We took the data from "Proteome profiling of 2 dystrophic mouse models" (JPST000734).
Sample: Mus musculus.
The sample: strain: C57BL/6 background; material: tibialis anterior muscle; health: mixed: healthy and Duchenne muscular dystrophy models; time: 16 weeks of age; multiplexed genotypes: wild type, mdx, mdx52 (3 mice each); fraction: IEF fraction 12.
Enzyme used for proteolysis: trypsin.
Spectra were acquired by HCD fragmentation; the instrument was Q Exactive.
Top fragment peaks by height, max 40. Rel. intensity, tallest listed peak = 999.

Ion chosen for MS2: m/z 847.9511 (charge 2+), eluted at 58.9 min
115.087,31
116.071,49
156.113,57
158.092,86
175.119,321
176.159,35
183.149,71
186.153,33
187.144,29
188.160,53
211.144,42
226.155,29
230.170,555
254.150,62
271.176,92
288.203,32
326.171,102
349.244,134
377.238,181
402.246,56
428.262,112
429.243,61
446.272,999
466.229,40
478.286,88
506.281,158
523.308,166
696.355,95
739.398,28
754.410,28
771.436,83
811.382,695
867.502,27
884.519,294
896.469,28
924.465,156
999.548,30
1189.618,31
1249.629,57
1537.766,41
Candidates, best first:
- [+229.1629]-FEW[+3.9949]DLPLDGTLR - good
Elemental formula: C75[13C]4H120N17[15N]O23
Calculated monoisotopic mass: 1693.8878 Da
Precursor error: -0.1 ppm
Share of listed intensity explained: 86%
Bond coverage: 8 of 11
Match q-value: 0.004
Protein match: Extended synaptotagmin-1 (Esyt1, Q3U7R1)
Protein's organism: Mus musculus
Measured neutral mass: 1693.888 Da
Order taken from the database: P6-D8, G9-T10
Peak identities: 158.092 y1-NH3+; 175.119 y1+; 183.149 int(LP-CO); 211.144 int(LP); 230.170 whole tag; 271.176 y2-NH3+; 288.203 y2+; 326.171 int(DLP); 349.244 a1+; 377.238 b1+; 428.262 y4-H2O+; 429.243 y4-NH3+; 446.272 y4+; 478.286 a2+; 506.281 b2+; 696.355 b3+; 754.410 y7-NH3+; 771.436 y7+; 811.382 b4+; 884.519 y8+; 896.469 a5+; 924.465 b5+; 999.548 y9+; 1189.618 y10+; 1249.629 b8+